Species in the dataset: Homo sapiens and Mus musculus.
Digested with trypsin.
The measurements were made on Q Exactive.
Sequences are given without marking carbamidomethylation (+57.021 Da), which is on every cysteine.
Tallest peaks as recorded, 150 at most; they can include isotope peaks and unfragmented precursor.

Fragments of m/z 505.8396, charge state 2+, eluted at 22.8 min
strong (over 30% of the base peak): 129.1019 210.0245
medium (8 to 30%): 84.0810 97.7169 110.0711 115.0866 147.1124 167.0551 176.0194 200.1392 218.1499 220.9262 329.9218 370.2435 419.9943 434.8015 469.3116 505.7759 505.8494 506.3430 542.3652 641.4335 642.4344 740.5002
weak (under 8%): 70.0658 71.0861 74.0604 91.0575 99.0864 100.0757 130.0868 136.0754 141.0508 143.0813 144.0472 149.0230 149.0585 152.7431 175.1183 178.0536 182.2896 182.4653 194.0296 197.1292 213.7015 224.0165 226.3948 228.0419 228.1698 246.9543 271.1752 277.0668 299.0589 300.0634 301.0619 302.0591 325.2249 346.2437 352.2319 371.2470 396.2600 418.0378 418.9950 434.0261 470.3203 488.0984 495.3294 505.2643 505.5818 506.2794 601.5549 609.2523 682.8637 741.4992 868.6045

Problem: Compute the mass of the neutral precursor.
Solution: The m/z less the proton mass (1.00728), all multiplied by 2, is 1009.665 Da.

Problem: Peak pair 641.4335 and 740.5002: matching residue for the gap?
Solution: The gap equals 99.0667 and corresponds to valine (V), which has a residue mass of 99.0684.

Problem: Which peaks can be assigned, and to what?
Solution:
m/z 70.0658: immonium P
m/z 84.0810: immonium K-NH3
m/z 115.0866: a2
m/z 129.1019: y1-H2O
m/z 130.0868: y1-NH3
m/z 143.0813: b2
m/z 147.1124: y1
m/z 200.1392: y2-H2O
m/z 218.1499: y2
m/z 271.1752: b3
m/z 325.2249: internal PVK
m/z 346.2437: y3
m/z 352.2319: b4-H2O
m/z 370.2435: b4
m/z 371.2470: b4 isotope
m/z 396.2600: internal PVKA
m/z 434.8015: y8 2+
m/z 469.3116: b5
m/z 542.3652: y5
m/z 641.4335: y6
m/z 642.4344: y6 isotope
m/z 740.5002: y7
m/z 741.4992: y7 isotope

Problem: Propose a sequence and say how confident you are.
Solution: AAKVVPVKAK (99%)

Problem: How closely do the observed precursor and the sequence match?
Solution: m/z calculated: 505.8397. Resulting error: -0.2 ppm.

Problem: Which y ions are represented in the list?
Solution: y1, y2, y3, y5, y6, y7 and y8.

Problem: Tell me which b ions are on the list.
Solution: b2, b3, b4 and b5.